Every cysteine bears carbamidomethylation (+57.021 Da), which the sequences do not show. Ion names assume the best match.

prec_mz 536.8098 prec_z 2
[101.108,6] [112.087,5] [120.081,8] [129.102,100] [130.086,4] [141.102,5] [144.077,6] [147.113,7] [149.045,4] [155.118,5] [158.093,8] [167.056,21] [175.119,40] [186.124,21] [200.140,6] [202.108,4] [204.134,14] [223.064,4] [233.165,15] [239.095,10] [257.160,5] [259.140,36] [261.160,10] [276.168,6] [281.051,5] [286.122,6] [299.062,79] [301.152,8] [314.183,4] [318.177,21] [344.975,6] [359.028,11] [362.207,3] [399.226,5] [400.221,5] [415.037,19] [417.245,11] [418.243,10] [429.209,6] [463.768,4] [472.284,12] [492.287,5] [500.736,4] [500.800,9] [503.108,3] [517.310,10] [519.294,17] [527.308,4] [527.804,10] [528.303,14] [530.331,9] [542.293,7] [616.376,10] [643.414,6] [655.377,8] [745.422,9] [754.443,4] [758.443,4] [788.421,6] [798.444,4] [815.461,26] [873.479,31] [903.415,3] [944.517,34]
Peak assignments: y1 +R at 175.119; y4 +GVS at 418.243; y5 +V at 517.310; y6 +V at 616.376; y7 +E at 745.422; y9 +GA at 873.479; y10 +A at 944.517; b2 +KA at 200.140; b3 +G at 257.160; b7 at 655.377; y1-NH3 at 158.093; y8-H2O at 798.444; y8-NH3 2+ at 400.221; a1 at 101.108; parent-H2O 2+ at 527.804; int. AEVV at 399.226; imm. R-NH3 at 112.087
Call: KAGAEVVGVSR
Estimated confidence: near certain, 99%
Modifications: none | Calculated mass: 1071.6037 Da | Precursor mass error: +1.3 ppm | Explained intensity: 26% | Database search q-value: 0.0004 | Protein: thioredoxin-dependent peroxiredoxin (C7S16_0974, A0AAW9D3H2) | Protein's organism: Burkholderia thailandensis | Neutral mass: 1071.605 Da | Order not shown by the fragments: G8-S10
Probably co-isolated: AGKGDIIVNGK, charge 2, m/z 536.31; its peaks: y1 at 147.113; y2 at 204.134; b4 at 314.183; y3 at 318.177; y4 at 417.245; b5 at 429.209; y5 at 530.331; b6 at 542.293; y6 at 643.414; b8 at 754.443; y7 at 758.443; y8 at 815.461

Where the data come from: Organisms in this study: Homo sapiens and Burkholderia thailandensis. Recorded for this sample: extract: total lysate (input); fraction: gel band 10. Digestion was done with trypsin. Note that the instrument was Q Exactive.